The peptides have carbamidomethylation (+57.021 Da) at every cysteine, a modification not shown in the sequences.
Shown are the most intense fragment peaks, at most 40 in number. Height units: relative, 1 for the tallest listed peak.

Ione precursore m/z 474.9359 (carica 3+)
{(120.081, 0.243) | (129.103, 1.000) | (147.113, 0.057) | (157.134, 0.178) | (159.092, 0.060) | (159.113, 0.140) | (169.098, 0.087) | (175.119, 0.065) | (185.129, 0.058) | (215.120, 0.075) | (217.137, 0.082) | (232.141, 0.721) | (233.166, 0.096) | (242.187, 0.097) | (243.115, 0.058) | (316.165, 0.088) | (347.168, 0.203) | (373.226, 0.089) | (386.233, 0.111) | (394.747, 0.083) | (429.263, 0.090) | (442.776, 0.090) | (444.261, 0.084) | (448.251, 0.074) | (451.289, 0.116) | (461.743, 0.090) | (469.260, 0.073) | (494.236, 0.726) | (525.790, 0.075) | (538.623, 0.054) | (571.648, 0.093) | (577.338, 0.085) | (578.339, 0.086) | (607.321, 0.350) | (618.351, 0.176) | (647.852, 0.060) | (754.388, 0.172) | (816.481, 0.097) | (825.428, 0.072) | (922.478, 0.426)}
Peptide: KMLKPAFIFDGR
Estimated confidence: 99%
Alternatives: none
PTMs: none | Intensity explained: 58% | Bond coverage: 10 of 11 | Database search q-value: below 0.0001 | Protein match: UDP-glucose 6-dehydrogenase (Ugdh, O70475) | Position in protein: 431-442 | Organism: Mus musculus | Order not fixed by the main ion series: M2-L3
Fragment assignments:
imm F	120.081
PA internal	169.098
y1	175.119
y2	232.141
LK internal	242.187
b2-NH3	243.115
PAF internal	316.165
y3	347.168
b3	373.226
KPAF internal	444.261
y8++	461.743
precursor-NH3+++	469.260
y4	494.236
y9++	525.790
y5	607.321
y11++	647.852
y6	754.388
b7	816.481
y7	825.428
y8	922.478

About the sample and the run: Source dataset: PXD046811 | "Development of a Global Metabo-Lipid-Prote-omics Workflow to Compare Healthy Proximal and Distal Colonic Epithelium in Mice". Taxon: Mus musculus. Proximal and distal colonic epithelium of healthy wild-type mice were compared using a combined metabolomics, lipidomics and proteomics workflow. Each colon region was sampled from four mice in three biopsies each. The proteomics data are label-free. Sample details: genotype: wild type; health: healthy. Peptides were produced with trypsin as the protease. How were the spectra acquired? On Q Exactive HF-X, using HCD.